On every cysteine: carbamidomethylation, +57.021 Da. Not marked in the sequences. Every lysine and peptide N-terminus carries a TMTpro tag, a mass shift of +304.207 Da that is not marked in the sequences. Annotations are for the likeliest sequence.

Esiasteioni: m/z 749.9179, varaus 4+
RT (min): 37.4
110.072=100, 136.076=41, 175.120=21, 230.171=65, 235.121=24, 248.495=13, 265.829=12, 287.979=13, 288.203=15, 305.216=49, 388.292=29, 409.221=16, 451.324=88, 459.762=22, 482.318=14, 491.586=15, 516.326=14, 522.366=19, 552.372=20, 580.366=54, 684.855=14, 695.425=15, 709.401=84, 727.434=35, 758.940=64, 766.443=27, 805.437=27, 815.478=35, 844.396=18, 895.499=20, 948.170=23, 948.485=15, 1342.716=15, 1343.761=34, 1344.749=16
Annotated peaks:
- y1, 451.32
- y2, 580.37
- y3, 766.44
- y4, 895.50
- b3^2+, 516.33
- b6^2+, 709.40
- b7^2+, 758.94
- b8^2+, 815.48
- internal PH, 235.12
- immonium H, 110.07
- cleaved tag, 305.22
Top hit: KFFQEEVIPHHTEWEK
Estimated confidence: 99%
Lower-ranked matches: nothing close
Mods: only the fixed ones; Chemical formula: C122[13C]21H213N27[15N]6O36; Theoretical neutral mass: 2995.6378 Da; Precursor mass error: +1.6 ppm; Bonds covered: 8 of 15; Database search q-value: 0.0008; Taxon: Mus musculus; Precursor neutral mass: 2995.642 Da; Residues whose order the peaks leave open: K1-F3, Q4-E6, P9-T12

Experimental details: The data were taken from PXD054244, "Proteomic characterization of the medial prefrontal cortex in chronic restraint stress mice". Sample: Mus musculus. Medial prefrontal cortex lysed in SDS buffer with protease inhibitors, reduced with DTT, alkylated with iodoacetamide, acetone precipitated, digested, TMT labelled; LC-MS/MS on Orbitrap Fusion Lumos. Conditions of this sample: material: medial prefrontal cortex. Cleavage enzyme: trypsin. Acquisition was done on Orbitrap Fusion Lumos.